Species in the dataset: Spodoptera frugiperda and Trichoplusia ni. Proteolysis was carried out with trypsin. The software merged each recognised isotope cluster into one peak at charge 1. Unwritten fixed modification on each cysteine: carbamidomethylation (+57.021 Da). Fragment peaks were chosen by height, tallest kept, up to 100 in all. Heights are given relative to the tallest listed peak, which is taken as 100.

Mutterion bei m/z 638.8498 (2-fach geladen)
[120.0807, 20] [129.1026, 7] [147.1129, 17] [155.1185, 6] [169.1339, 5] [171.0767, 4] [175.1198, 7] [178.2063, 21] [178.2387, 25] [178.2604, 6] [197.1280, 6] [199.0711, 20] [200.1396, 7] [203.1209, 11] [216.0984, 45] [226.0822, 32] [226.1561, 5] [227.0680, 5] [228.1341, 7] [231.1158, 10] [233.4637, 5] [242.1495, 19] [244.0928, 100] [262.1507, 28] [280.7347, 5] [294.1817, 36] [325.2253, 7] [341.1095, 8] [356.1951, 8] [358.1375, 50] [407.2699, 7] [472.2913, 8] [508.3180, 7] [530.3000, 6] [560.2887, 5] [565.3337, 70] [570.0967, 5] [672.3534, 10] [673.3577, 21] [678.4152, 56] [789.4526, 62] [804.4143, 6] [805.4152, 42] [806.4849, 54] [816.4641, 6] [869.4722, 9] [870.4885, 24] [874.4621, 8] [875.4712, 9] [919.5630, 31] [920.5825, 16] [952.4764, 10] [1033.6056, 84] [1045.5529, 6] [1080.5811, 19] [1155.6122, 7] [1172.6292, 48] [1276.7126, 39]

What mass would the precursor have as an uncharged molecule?
1275.685 Da, the result of (m/z minus 1.00728) times 2.

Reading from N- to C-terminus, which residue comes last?
Lysine, K.

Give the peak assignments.
y1: 147.1129
y2: 294.1817
y3: 407.2699
y4: 508.3180
y5: 565.3337
y6: 678.4152
y7: 806.4849
y8: 919.5630
y9: 1033.6056
b2: 244.0928
b3: 358.1375
y1-H2O: 129.1026
y7-NH3: 789.4526
b2-H2O: 226.0822
b2-NH3: 227.0680
b3-NH3: 341.1095
a2: 216.0984
internal NI-CO: 200.1396
internal NI: 228.1341
internal IQ: 242.1495
internal NIQ: 356.1951
immonium F: 120.0807

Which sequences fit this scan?
1. NENIQIGTLFK (very high, 99%)